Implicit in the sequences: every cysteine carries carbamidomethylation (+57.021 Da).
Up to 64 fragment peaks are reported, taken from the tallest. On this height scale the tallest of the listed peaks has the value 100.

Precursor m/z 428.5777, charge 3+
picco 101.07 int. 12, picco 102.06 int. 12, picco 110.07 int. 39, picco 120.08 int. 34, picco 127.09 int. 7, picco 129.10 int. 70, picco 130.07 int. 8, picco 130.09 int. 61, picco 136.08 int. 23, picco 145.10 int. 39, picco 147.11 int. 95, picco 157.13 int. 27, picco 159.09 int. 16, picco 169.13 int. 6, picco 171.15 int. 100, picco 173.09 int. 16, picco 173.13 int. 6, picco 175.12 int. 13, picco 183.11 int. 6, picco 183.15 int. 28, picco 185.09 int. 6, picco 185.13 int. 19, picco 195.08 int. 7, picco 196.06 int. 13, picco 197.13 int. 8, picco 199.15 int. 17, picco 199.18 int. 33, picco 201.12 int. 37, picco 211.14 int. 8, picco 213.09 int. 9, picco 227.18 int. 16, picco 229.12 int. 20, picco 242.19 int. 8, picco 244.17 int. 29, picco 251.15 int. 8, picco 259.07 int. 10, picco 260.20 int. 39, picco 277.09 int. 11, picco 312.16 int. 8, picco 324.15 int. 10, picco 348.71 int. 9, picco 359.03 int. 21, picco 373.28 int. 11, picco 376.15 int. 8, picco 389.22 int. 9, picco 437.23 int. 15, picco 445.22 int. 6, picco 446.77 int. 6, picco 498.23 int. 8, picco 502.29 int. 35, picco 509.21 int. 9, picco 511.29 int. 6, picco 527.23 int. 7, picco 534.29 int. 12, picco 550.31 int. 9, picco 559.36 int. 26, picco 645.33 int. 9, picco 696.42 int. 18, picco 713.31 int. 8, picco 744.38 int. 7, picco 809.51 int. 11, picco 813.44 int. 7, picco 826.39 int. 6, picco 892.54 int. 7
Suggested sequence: VVEM[Oxidation]LHWLLK
ID confidence: firm
Calculated mass: 1282.7108 Da
Share of listed intensity explained: 49%
Bonds covered: 7 of 9
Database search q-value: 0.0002
Protein match: Probable ADP-dependent glucokinase (C50D2.7, Q86S40)
Position in protein: 348-357
Peaks accounted for:
102.06	imm(E)
110.07	imm(H)
129.10	y1-H2O
130.09	y1-NH3
147.11	y1
159.09	imm(W)
171.15	a2
199.15	b2
242.19	y2-H2O
260.20	y2
348.71	y5++
373.28	y3
376.15	VEM[Oxidation] internal
437.23	LHW internal
527.23	EM[Oxidation]LH internal
534.29	y8-H2O++
550.31	LHWL internal
559.36	y4
696.42	y5
809.51	y6
892.54	y7-CH4SO

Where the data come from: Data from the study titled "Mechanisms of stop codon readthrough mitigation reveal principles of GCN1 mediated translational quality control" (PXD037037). Species in the dataset: Caenorhabditis elegans and Homo sapiens. The proteins were cleaved with trypsin. The measurements used Q Exactive HF as the mass spectrometer and HCD for fragmentation.